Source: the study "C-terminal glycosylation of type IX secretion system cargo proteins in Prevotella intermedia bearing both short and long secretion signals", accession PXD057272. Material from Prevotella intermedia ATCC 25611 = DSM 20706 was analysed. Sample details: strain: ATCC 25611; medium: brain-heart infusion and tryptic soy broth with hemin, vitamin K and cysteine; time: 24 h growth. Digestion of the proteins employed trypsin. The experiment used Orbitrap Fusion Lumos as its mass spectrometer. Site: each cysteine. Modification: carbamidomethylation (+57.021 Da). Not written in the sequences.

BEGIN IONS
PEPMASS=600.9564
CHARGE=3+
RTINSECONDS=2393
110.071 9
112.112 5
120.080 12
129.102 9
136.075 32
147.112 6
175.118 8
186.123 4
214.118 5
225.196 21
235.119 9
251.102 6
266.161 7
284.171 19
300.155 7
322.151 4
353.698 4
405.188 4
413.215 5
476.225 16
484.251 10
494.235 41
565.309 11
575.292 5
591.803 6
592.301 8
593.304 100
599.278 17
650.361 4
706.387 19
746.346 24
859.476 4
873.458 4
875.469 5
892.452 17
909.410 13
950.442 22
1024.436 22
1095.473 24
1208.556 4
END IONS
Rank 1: [+26.0157]-HASTAVIADYFDAEHK
Confidence: highly likely, 85%
Other contenders: other (less likely, 15%)
Monoisotopic mass: 1799.8479 Da | Bonds covered: 13 of 15 | Taxon: Prevotella intermedia | Neutral mass: 1799.847 Da
Peak assignments:
* 110.07 = imm(H)
* 120.08 = imm(F)
* 129.10 = y1-H2O
* 136.08 = imm(Y)
* 147.11 = y1
* 235.12 = b2
* 266.16 = y2-H2O
* 284.17 = y2
* 300.16 = internal IAD
* 322.15 = b3
* 353.70 = b7²⁺
* 405.19 = b4-H2O
* 413.22 = y3
* 476.23 = b5-H2O
* 484.25 = y4
* 494.24 = b5
* 565.31 = a6
* 575.29 = b6-H2O
* 593.30 = b6
* 599.28 = y5
* 706.39 = b7
* 746.35 = y6
* 892.45 = b9
* 909.41 = y7
* 1024.44 = y8
* 1095.47 = y9
* 1208.56 = y10